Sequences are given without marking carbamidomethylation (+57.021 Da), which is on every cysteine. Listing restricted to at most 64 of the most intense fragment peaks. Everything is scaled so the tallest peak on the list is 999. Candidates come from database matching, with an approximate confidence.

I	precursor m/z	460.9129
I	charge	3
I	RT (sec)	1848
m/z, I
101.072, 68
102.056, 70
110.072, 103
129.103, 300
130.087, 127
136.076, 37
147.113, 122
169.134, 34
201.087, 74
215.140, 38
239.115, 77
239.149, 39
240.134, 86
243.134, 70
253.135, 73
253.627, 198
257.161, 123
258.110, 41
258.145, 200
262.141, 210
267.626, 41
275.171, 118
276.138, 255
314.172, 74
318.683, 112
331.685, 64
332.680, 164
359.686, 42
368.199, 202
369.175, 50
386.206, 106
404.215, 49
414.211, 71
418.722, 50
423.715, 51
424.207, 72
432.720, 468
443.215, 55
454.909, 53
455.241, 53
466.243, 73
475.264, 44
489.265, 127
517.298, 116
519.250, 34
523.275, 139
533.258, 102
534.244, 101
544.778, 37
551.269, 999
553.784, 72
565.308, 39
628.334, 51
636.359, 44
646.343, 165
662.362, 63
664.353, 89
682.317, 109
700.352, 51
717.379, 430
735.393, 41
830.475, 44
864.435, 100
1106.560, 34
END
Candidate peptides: {"QREHIAELEQK": 0.99}
Mods: none | Intensity explained: 81% | Backbone bonds with an ion: 8 of 10 | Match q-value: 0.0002 | Protein: Putative lipoprotein (PBR_1499, D8DTR5) | Taxon: Segatella baroniae | Precursor neutral mass: 1379.717 Da | Order not shown by the fragments: Q1-E3
Assigned peaks: 101.072 (a1), 102.056 (imm(E)), 110.072 (imm(H)), 129.103 (y1-18), 130.087 (y1-17), 147.113 (y1), 201.087 (int(AE)), 215.140 (int(EL-28)), 243.134 (int(EL)), 257.161 (y2-18), 258.110 (int(EQ)), 258.145 (y2-17), 267.626 (b4-17^2), 275.171 (y2), 276.138 (b4^2), 314.172 (int(IAE)), 332.680 (b5^2), 359.686 (b6-17^2), 368.199 (b6^2), 386.206 (y3-18), 404.215 (y3), 414.211 (b3), 423.715 (b7-18^2), 424.207 (b7-17^2), 432.720 (b7^2), 443.215 (int(AELE)), 454.909 (precursor-18^3), 455.241 (precursor-17^3), 475.264 (y8-18^2), 489.265 (b8^2), 517.298 (y4), 523.275 (a4), 533.258 (b4-18), 534.244 (b4-17), 544.778 (b9-18^2), 551.269 (b4), 553.784 (b9^2), 628.334 (y5-18), 636.359 (a5), 646.343 (y5), 664.353 (b5), 700.352 (y6-17), 717.379 (y6), 735.393 (b6), 864.435 (b7), 1106.560 (b9)

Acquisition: The specimen is from Segatella baroniae B14. Sample conditions: strain: B14; material: cells; medium: M2-B. Digested with trypsin. Tandem mass spectra were obtained on Q Exactive HF by means of HCD fragmentation.